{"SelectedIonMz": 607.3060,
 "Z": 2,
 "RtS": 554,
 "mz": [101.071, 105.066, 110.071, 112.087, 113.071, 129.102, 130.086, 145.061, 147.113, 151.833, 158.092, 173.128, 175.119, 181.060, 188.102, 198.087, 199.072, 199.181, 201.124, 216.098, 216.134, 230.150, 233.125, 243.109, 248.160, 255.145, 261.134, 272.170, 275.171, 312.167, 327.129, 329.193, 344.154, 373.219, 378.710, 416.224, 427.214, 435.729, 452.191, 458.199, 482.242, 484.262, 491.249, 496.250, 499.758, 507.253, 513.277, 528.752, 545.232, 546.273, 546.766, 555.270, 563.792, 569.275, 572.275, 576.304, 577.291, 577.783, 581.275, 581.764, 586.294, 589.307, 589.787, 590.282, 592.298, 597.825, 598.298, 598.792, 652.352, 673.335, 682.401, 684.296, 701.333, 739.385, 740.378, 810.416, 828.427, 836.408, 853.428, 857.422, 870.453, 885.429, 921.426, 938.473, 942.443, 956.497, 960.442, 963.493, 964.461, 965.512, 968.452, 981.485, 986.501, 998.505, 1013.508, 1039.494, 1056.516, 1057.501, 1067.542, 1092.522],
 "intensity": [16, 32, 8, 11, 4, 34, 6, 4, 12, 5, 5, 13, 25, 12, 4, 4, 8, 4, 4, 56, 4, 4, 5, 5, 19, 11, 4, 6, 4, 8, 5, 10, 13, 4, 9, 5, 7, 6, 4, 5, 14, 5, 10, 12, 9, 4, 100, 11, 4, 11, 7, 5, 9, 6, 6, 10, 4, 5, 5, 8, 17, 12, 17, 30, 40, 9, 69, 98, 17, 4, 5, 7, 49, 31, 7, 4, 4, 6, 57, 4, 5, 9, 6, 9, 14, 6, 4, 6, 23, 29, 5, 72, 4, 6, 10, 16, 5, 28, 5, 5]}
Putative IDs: {"SQQNSRPSGPR": 0.99}
Elemental formula: C47H80N20O18 | Precursor error: +1.2 ppm | Explained intensity: 58% | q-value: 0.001 | Source protein: Small ribosomal subunit protein uS3 (rpsC, B2UMT3) | Position in protein: 212-222 | Species: Akkermansia muciniphila | Precursor neutral mass: 1212.597 Da | Cleavage: one end was not made by the enzyme
Annotated peaks: 175.119: y(1), 272.170: y(2), 329.193: y(3), 416.224: y(4), 513.277: y(5), 378.710: y(7)^2, 870.453: y(8), 435.729: y(8)^2, 998.505: y(9), 499.758: y(9)^2, 563.792: y(10)^2, 216.098: b(2), 344.154: b(3), 458.199: b(4), 545.232: b(5), 701.333: b(6), 942.443: b(9), 1039.494: b(10), 158.092: y(1)-17, 255.145: y(2)-17, 312.167: y(3)-17, 496.250: y(5)-17, 652.352: y(6)-17, 739.385: y(7)-17, 853.428: y(8)-17, 427.214: y(8)-17^2, 981.485: y(9)-17, 491.249: y(9)-17^2, 555.270: y(10)-17^2, 198.087: b(2)-18, 199.072: b(2)-17, 327.129: b(3)-17, 684.296: b(6)-17, 188.102: a(2), 673.335: a(6), 598.298: parent-18^2, 598.792: parent-17^2, 145.061: SG internal, 243.109: QN internal, 101.071: immonium Q, 112.087: immonium R-17

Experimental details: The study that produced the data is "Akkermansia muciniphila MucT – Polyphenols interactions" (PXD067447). Species: Akkermansia muciniphila ATCC BAA-835. Proteins were subjected to digestion with trypsin. For these measurements the instrument was Orbitrap Exploris 480 and fragmentation was done by HCD.